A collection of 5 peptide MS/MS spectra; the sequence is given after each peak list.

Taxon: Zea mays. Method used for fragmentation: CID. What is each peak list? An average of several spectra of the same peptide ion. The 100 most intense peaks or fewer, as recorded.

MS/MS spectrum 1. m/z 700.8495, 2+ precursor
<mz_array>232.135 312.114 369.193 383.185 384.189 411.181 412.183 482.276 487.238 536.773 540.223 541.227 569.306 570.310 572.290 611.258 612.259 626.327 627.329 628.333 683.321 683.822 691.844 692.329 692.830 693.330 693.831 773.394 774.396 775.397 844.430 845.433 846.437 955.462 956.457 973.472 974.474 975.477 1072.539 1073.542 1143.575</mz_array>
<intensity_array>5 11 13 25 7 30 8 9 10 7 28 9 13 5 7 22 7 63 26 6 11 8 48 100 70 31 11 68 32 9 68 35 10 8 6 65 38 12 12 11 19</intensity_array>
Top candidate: QEAVEAFGSLHGR
Est. probability: 99%
PTMs: none | Elemental formula: C60H93N19O20 | Explained intensity: 90% | Cleavages seen: 10 of 12 | Residues whose order the peaks leave open: Q1-E2, G12-R13
Peak labels: 232.135 -> y2, 312.114 -> b3-NH3, 369.193 -> y3, 411.181 -> b4-NH3, 412.183 -> b4-NH3 isotope, 482.276 -> y4, 487.238 -> y9++, 536.773 -> y10++, 540.223 -> b5-NH3, 541.227 -> b5-NH3 isotope, 569.306 -> y5, 570.310 -> y5 isotope, 572.290 -> y11++, 611.258 -> b6-NH3, 612.259 -> b6-NH3 isotope, 626.327 -> y6, 627.329 -> y6 isotope, 628.333 -> y6 2nd isotope, 692.329 -> precursor-NH3++, 692.830 -> precursor-NH3++ isotope, 693.330 -> precursor-NH3++ 2nd isotope, 693.831 -> precursor-NH3++ 3rd isotope, 773.394 -> y7, 774.396 -> y7 isotope, 775.397 -> y7 2nd isotope, 844.430 -> y8, 845.433 -> y8 isotope, 846.437 -> y8 2nd isotope, 955.462 -> y9-H2O, 956.457 -> y9-H2O isotope, 973.472 -> y9, 974.474 -> y9 isotope, 975.477 -> y9 2nd isotope, 1072.539 -> y10, 1073.542 -> y10 isotope, 1143.575 -> y11

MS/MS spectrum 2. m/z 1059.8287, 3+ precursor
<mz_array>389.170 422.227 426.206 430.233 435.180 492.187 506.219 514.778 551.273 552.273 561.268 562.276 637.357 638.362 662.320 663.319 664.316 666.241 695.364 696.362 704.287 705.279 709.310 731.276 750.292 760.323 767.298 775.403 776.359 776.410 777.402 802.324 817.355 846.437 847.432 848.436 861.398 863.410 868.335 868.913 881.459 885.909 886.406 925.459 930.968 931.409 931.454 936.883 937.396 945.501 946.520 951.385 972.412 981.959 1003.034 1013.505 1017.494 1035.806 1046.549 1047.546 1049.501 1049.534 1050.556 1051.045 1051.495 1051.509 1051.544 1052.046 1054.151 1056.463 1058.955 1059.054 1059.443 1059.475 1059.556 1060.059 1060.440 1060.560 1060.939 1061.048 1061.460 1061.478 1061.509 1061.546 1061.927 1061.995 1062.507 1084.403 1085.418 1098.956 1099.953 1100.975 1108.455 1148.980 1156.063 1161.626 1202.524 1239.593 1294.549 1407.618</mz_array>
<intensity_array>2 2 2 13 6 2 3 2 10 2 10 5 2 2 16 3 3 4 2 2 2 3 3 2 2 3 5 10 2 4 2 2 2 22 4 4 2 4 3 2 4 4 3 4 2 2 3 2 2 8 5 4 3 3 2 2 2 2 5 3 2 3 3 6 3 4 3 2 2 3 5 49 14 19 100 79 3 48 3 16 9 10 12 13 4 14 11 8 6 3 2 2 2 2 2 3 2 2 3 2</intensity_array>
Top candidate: SAFEAC(+57.02)TTTDPILYDNSGSTTVALTMPGTR
Est. probability: 99%
PTMs: carbamidomethylation on C6 | Elemental formula: C134H213N35O50S2 | Explained intensity: 24% | Cleavages seen: 15 of 29 | Residues whose order the peaks leave open: S1-E4, T9-D10, P11-I12, Y14-T20, P27-R30
Peak labels: 430.233 -> y4, 435.180 -> b4, 506.219 -> b5, 514.778 -> y10-H2O++, 561.268 -> y5, 562.276 -> y5 isotope, 662.320 -> y6, 663.319 -> y6 isotope, 664.316 -> y6 2nd isotope, 666.241 -> b6, 767.298 -> b7, 775.403 -> y7, 776.410 -> y7 isotope, 777.402 -> y7 2nd isotope, 846.437 -> y8, 847.432 -> y8 isotope, 848.436 -> y8 2nd isotope, 868.335 -> b8, 885.909 -> y17++, 886.406 -> y17++ isotope, 945.501 -> y9, 946.520 -> y9 isotope, 951.385 -> b9-H2O, 1046.549 -> y10, 1047.546 -> y10 isotope, 1054.151 -> precursor-NH3+++, 1084.403 -> b10, 1085.418 -> b10 isotope, 1294.549 -> b12, 1407.618 -> b13

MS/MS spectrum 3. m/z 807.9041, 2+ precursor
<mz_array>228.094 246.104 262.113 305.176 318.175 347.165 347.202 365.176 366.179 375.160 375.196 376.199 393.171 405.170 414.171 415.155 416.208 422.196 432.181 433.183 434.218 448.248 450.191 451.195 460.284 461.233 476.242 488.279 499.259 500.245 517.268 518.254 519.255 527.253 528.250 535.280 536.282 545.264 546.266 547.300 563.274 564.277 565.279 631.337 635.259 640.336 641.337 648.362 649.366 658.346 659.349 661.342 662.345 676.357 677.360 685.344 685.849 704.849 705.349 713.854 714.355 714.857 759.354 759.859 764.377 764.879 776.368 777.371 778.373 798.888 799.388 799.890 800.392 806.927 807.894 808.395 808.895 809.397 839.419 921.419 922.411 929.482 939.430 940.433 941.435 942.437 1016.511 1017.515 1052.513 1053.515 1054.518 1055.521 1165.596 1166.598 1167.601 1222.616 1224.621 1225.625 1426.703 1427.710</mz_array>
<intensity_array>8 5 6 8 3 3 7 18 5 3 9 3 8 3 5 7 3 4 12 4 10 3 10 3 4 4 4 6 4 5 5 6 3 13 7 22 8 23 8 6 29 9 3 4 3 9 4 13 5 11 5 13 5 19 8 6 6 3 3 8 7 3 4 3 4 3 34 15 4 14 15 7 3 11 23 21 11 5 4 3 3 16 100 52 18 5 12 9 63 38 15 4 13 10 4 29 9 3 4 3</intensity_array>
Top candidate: STGFGLIYDNLESAK
Est. probability: 99%
PTMs: none | Elemental formula: C72H111N17O25 | Explained intensity: 83% | Cleavages seen: 12 of 14 | Residues whose order the peaks leave open: S13-K15
Peak labels: 228.094 -> b3-H2O, 246.104 -> b3, 262.113 -> internal-GFG, 305.176 -> y3, 318.175 -> internal-FGL, 365.176 -> a4, 366.179 -> a4 isotope, 375.160 -> b4-H2O, 375.196 -> internal-GFGL, 376.199 -> internal-GFGL isotope, 393.171 -> b4, 416.208 -> y4-H2O, 422.196 -> a5, 432.181 -> b5-H2O, 433.183 -> b5-H2O isotope, 434.218 -> y4, 450.191 -> b5, 451.195 -> b5 isotope, 535.280 -> a6, 536.282 -> a6 isotope, 545.264 -> b6-H2O, 546.266 -> b6-H2O isotope, 547.300 -> y5, 563.274 -> b6, 564.277 -> b6 isotope, 565.279 -> b6 2nd isotope, 648.362 -> a7, 649.366 -> a7 isotope, 658.346 -> b7-H2O, 659.349 -> b7-H2O isotope, 661.342 -> y6, 662.345 -> y6 isotope, 676.357 -> b7, 677.360 -> b7 isotope, 685.344 -> y12++, 685.849 -> y12++ isotope, 704.849 -> y13-H2O++, 705.349 -> y13-H2O++ isotope, 713.854 -> y13++, 714.355 -> y13++ isotope, 714.857 -> y13++ 2nd isotope, 764.377 -> y14++, 764.879 -> y14++ isotope, 776.368 -> y7, 777.371 -> y7 isotope, 778.373 -> y7 2nd isotope, 798.888 -> precursor-H2O++, 799.388 -> precursor-H2O++ isotope, 799.890 -> precursor-H2O++ 2nd isotope, 800.392 -> precursor-H2O++ 3rd isotope, 807.894 -> precursor++, 808.395 -> precursor++ isotope, 808.895 -> precursor++ 2nd isotope, 809.397 -> precursor++ 3rd isotope, 839.419 -> b8, 921.419 -> y8-H2O, 922.411 -> y8-NH3, 939.430 -> y8, 940.433 -> y8 isotope, 941.435 -> y8 2nd isotope, 942.437 -> y8 3rd isotope, 1052.513 -> y9, 1053.515 -> y9 isotope, 1054.518 -> y9 2nd isotope, 1055.521 -> y9 3rd isotope, 1165.596 -> y10, 1166.598 -> y10 isotope, 1167.601 -> y10 2nd isotope, 1222.616 -> y11, 1426.703 -> y13, 1427.710 -> y13 isotope

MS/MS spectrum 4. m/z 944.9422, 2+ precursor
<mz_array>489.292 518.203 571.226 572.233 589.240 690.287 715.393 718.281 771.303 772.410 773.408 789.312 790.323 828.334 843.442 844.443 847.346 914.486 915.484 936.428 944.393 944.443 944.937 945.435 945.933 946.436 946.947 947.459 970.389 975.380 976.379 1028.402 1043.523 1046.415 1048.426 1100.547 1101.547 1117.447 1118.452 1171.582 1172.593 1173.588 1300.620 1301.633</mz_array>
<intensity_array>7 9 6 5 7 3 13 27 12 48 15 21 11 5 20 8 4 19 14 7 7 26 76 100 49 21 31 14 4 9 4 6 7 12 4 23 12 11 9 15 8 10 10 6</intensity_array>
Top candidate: TTAEDAEAGEAAGPEQLTK
Est. probability: 99%
PTMs: none | Elemental formula: C77H125N21O34 | Explained intensity: 87% | Cleavages seen: 10 of 18 | Residues whose order the peaks leave open: T1-D5, P14-E15, Q16-K19
Peak labels: 489.292 -> y4, 518.203 -> b5, 571.226 -> b6-H2O, 589.240 -> b6, 690.287 -> a7, 715.393 -> y6, 718.281 -> b7, 771.303 -> b8-H2O, 772.410 -> y7, 773.408 -> y7 isotope, 789.312 -> b8, 790.323 -> b8 isotope, 828.334 -> b9-H2O, 843.442 -> y8, 844.443 -> y8 isotope, 914.486 -> y9, 915.484 -> y9 isotope, 936.428 -> precursor-NH3++, 944.937 -> precursor++, 945.435 -> precursor++ isotope, 945.933 -> precursor++ 2nd isotope, 946.436 -> precursor++ 3rd isotope, 975.380 -> b10, 976.379 -> b10 isotope, 1028.402 -> b11-H2O, 1043.523 -> y10, 1046.415 -> b11, 1100.547 -> y11, 1101.547 -> y11 isotope, 1117.447 -> b12, 1118.452 -> b12 isotope, 1171.582 -> y12, 1172.593 -> y12 isotope, 1173.588 -> y12 2nd isotope, 1300.620 -> y13, 1301.633 -> y13 isotope

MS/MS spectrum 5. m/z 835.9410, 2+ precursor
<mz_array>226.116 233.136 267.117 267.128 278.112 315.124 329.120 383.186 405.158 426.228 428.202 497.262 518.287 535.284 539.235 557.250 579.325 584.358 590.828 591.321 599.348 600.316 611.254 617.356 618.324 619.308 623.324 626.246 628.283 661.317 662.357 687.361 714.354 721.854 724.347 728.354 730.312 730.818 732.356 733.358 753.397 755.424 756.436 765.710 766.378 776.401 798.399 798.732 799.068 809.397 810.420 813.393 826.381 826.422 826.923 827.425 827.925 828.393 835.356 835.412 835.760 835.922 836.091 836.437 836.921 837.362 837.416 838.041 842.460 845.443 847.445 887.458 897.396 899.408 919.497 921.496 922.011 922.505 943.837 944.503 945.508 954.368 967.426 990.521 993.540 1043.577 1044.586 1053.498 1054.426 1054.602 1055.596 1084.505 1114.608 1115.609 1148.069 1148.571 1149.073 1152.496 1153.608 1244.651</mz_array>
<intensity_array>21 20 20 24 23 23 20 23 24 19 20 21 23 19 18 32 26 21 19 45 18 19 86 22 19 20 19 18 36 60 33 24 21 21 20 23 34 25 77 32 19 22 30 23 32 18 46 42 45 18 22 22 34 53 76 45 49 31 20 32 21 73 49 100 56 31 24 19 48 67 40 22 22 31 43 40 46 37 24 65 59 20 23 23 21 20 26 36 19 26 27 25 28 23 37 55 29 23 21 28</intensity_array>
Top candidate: QGEIEAVVIATGVHTF
Est. probability: 99%
PTMs: none | Elemental formula: C75H119N19O24 | Explained intensity: 38% | Cleavages seen: 10 of 15 | Residues whose order the peaks leave open: Q1-E3, T11-H14
Peak labels: 267.128 -> y2, 315.124 -> b3, 428.202 -> b4, 539.235 -> b5-H2O, 557.250 -> b5, 611.254 -> b6-NH3, 628.283 -> b6, 661.317 -> y6, 714.354 -> y7-H2O, 732.356 -> y7, 733.358 -> y7 isotope, 753.397 -> b15++, 809.397 -> b8-NH3, 826.422 -> b8, 826.923 -> precursor-H2O++, 827.425 -> precursor-H2O++ isotope, 827.925 -> precursor-H2O++ 2nd isotope, 835.922 -> precursor++, 836.437 -> precursor++ isotope, 845.443 -> y8, 921.496 -> b9-H2O, 922.505 -> b9-H2O isotope, 944.503 -> y9, 945.508 -> y9 isotope, 1043.577 -> y10, 1114.608 -> y11, 1115.609 -> y11 isotope